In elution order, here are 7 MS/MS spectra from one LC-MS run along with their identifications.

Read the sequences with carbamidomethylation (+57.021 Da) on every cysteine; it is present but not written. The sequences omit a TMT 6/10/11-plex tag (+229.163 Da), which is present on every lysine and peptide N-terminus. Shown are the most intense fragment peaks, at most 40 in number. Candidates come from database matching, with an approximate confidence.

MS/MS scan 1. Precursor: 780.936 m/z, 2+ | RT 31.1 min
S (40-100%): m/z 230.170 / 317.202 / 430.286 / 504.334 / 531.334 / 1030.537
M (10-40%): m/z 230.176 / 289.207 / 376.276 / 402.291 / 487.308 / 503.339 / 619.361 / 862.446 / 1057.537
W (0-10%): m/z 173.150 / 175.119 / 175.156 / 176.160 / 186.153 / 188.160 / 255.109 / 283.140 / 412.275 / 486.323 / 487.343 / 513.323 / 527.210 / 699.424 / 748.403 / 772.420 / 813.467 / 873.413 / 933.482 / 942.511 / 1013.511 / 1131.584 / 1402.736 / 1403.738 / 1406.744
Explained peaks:
mz,ion
376.276,y1
504.334,y2
619.361,y3
748.403,y4
862.446,y5
933.482,y6
1030.537,y7
1131.584,y8
317.202,b1
430.286,b2
531.334,b3
699.424,b5
813.467,b6
942.511,b7
1057.537,b8
486.323,y2-H2O
487.308,y2-NH3
1013.511,y7-NH3
412.275,b2-H2O
513.323,b3-H2O
289.207,a1
402.291,a2
503.339,a3
772.420,precursor-NH3 2+
283.140,int. PAN
527.210,int. PANED
230.170,whole tag
Sequences that fit:
1. SLTPANEDQK (99%)
Molecular formula: C61[13C]8H115N15[15N]2O23
Monoisotopic mass: 1559.8561 Da
From protein: 60 kDa heat shock protein, mitochondrial (HSPD1, P10809)
Protein's organism: Homo sapiens

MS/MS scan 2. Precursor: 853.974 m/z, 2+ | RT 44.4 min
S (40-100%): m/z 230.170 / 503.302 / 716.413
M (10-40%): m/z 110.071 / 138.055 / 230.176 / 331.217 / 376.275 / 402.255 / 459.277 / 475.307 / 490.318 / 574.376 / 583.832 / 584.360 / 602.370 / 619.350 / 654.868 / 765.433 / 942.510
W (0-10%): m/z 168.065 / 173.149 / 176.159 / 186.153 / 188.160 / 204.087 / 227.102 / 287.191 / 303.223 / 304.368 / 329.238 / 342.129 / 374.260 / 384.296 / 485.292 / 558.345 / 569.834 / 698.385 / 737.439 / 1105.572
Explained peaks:
mz,ion
376.275,y1
490.318,y2
716.413,y4
942.510,y6
1105.572,y7
331.217,b1
402.255,b2
503.302,b3
602.370,b4
765.433,b5
485.292,b3-H2O
584.360,b4-H2O
303.223,a1
374.260,a2
475.307,a3
574.376,a4
737.439,a5
227.102,int. PE
230.170,whole tag
Sequences that fit:
1. TATVYPEPQ(+0.98)NK (98%)
Molecular formula: C71[13C]8H125N15[15N]2O24
Monoisotopic mass: 1705.9292 Da
From protein: NADP-dependent malic enzyme (ME1, P48163)
Protein's organism: Homo sapiens

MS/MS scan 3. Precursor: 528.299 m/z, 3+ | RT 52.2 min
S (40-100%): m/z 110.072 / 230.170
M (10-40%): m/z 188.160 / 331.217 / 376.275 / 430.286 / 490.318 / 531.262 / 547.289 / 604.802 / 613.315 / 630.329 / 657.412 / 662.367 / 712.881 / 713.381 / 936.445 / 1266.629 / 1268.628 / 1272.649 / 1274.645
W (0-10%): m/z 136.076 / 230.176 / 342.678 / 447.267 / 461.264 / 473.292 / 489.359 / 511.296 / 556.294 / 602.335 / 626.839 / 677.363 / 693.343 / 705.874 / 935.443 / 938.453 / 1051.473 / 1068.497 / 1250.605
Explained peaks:
mz,ion
376.275,y1
490.318,y2
342.678,y4 2+
626.839,y9 2+
331.217,b1
430.286,b2
657.412,b4
473.292,y2-NH3
230.170,whole tag
Sequences that fit:
1. TVVQLEGDNK with a sodium ion in place of a proton (+21.982 Da); the site is not settled (90%)

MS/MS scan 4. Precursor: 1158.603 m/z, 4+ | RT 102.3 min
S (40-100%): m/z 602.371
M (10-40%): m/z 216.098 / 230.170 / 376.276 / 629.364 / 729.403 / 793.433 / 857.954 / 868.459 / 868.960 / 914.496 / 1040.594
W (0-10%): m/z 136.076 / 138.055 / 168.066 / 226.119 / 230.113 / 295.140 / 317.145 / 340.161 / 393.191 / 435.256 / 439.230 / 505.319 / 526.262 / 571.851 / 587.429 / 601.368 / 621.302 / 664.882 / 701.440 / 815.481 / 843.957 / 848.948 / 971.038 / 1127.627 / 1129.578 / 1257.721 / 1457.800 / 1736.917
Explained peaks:
mz,ion
376.276,y1
505.319,y2
602.371,y3
701.440,y4
815.481,y5
1040.594,y7
1127.627,y8
587.429,b1
571.851,b6 2+
1257.721,b7
629.364,b7 2+
664.882,b8 2+
1457.800,b9
729.403,b9 2+
793.433,b10 2+
857.954,b11 2+
914.496,b12 2+
971.038,b13 2+
1129.578,b16 2+
848.948,b11-H2O 2+
216.098,int. SQ
226.119,int. PQ
230.113,int. QT
317.145,int. SQT
340.161,int. PQN
439.230,int. PQNV
230.170,whole tag
Sequences that fit:
1. KQQGLEDAEQELLSDDASSVSQIQSQTQSPQNVPEK at M+2 (90%)
Molecular formula: C186[13C]12H325N50[15N]3O73
Monoisotopic mass: 4628.3662 Da
From protein: Gamma-adducin (ADD3, Q9UEY8)
Protein's organism: Homo sapiens

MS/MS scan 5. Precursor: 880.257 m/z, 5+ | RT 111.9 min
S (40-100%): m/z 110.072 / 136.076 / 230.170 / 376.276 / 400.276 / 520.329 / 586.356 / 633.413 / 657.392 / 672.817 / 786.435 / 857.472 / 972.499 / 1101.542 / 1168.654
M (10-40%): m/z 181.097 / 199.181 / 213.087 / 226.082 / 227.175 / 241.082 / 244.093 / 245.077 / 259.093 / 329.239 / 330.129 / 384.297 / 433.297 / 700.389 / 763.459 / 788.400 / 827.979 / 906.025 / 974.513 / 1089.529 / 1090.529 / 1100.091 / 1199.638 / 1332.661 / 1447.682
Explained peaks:
mz,ion
376.276,y1
433.297,y2
520.329,y3
633.413,y4
1168.654,y9
763.459,y10 2+
827.979,y11 2+
906.025,y13 2+
1332.661,y32 3+
329.239,b1
400.276,b2
586.356,b3
657.392,b4
786.435,b5
857.472,b6
972.499,b7
1101.542,b8
199.181,int. IL-CO
226.082,int. EN-H2O
227.175,int. IL
241.082,int. EE-H2O
244.093,int. EN
245.077,int. DE
259.093,int. EE
330.129,int. EEA
110.072,imm. H
230.170,whole tag
Sequences that fit:
1. VAWAEADENEEEAVILAQEEEGVEKPAETHLSGK at M+2 (90%)
Molecular formula: C183[13C]12H307N44[15N]3O67
Monoisotopic mass: 4394.2374 Da
From protein: DDRGK domain-containing protein 1 (DDRGK1, Q96HY6)
Protein's organism: Homo sapiens

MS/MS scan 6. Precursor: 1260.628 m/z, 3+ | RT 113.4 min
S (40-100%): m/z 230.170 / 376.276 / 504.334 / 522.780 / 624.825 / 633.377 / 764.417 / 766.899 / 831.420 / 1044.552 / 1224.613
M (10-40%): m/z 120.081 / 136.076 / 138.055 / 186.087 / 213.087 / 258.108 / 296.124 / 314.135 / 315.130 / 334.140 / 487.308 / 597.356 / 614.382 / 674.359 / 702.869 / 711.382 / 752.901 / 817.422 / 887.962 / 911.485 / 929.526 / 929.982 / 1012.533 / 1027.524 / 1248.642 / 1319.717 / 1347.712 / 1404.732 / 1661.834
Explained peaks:
mz,ion
376.276,y1
504.334,y2
633.377,y3
764.417,y4
911.485,y5
1012.533,y6
1224.613,y8
614.382,b3
929.526,b6
1044.552,b7
522.780,b7 2+
1248.642,b9
624.825,b9 2+
1347.712,b10
674.359,b10 2+
1404.732,b11
702.869,b11 2+
766.899,b12 2+
1661.834,b13
831.420,b13 2+
887.962,b14 2+
487.308,y2-NH3
597.356,b3-NH3
1027.524,b7-NH3
1319.717,a10
186.087,int. GQ
213.087,int. PD
258.108,int. QE
296.124,int. PDT-H2O
314.135,int. PDT
315.130,int. GQE
120.081,imm. F
136.076,imm. Y
230.170,whole tag
Sequences that fit:
1. RVEVSEDFGVGQEITSYTAQEPDTFMEQK at M+1 (99%)
Molecular formula: C159[13C]8H258N38[15N]2O57S
Monoisotopic mass: 3777.8449 Da
From protein: Cadherin-1 (CDH1, P12830)
Protein's organism: Homo sapiens

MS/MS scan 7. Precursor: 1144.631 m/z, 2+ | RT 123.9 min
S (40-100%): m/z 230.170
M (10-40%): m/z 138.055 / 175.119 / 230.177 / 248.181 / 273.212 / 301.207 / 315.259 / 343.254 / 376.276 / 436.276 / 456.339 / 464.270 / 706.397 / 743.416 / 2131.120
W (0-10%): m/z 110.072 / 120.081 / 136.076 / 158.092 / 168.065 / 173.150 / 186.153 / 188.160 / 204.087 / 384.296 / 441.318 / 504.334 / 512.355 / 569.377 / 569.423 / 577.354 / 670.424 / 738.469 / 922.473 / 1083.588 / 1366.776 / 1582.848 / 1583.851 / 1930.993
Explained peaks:
mz,ion
376.276,y1
504.334,y2
1083.588,y7
1366.776,y10
1582.848,y12
301.207,b1
464.270,b2
577.354,b3
706.397,b4
922.473,b6
273.212,a1
436.276,a2
136.076,imm. Y
230.170,whole tag
1583.851,y12 M+1
Sequences that fit:
1. AYLESEVAISEELVQK plus a sodium ion in place of a proton (+21.982 Da), site not determined (90%)
From protein: Reticulon-4 (RTN4, Q9NQC3)
Protein's organism: Homo sapiens

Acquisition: In terms of species, the sample is from Homo sapiens. Sample details: run type: fraction series; material: cells; fraction: 3. Proteins were proteolysed with trypsin. Fragment spectra were generated by HCD and measured on Q Exactive HF.